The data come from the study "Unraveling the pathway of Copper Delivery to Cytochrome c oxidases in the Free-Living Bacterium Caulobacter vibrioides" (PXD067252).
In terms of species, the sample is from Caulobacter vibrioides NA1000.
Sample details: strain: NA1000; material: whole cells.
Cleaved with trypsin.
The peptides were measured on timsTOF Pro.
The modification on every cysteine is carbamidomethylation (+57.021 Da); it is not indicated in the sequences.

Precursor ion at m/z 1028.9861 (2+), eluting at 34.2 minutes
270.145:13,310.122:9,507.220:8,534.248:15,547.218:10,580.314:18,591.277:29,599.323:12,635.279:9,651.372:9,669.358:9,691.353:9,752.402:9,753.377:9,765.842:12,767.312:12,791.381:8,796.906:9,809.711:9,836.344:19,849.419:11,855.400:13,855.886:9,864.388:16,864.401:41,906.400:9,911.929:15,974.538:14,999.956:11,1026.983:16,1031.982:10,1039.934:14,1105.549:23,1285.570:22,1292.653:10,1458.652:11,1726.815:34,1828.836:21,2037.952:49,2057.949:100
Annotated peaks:
y5 534.25
y6 591.28
y8 791.38
y12 1105.55
y20²⁺ 911.93
b5 507.22
b7 635.28
b6-NH3 547.22
Best hit: AYANSGAMSVGSIGSIGGSQDK, 90%
Mods: none
Chemical formula: C84H137N25O33S
Explained intensity: 17%
Protein match: Flagellar hook-basal body complex protein FliE (fliE, Q9A9M3)
Residues: 10-31
Organism: Caulobacter vibrioides
Neutral mass: 2055.958 Da